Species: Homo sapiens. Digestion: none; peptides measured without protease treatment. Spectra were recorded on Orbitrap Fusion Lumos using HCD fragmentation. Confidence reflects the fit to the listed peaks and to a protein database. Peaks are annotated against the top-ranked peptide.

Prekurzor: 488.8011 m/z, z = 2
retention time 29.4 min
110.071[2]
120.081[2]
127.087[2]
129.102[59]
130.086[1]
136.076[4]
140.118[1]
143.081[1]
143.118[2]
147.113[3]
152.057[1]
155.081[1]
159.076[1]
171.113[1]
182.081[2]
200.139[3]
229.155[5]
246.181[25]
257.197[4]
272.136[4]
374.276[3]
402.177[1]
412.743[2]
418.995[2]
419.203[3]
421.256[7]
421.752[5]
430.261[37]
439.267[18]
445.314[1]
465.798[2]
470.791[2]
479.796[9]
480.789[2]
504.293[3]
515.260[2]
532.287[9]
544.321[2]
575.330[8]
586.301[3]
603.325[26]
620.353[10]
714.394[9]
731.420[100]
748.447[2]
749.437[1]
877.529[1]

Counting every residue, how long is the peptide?
Residues: 9.

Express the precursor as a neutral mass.
975.588 Da, obtained as 2 × (m/z − 1.00728).

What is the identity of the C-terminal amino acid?
K, that is, lysine.

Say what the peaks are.
731.420 (b7), 129.102 (y1-H2O), 603.325 (b6), 246.181 (y2), 714.394 (b7-NH3), 479.796 (parent-H2O^2+), 532.287 (b5), 575.330 (a6), 229.155 (y2-NH3), 147.113 (y1), 200.139 (int. AK), 504.293 (a5), 374.276 (y3), 586.301 (b6-NH3), 120.081 (F immonium), 515.260 (b5-NH3), 130.086 (y1-NH3), 445.314 (y4)

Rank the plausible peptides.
{"QKGAFAKVK": "confident"}

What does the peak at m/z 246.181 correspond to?
What appears at m/z 246.181 is y2, namely the last 2 residues (VK), charge 1+.

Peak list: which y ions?
y1, y2, y3 and y4.

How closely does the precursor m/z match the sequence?
Using the theoretical m/z of 488.8006, one obtains an error of +1.1 ppm.

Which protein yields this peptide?
Sorting nexin-33 (SNX33, Q8WV41), residues 489 to 497.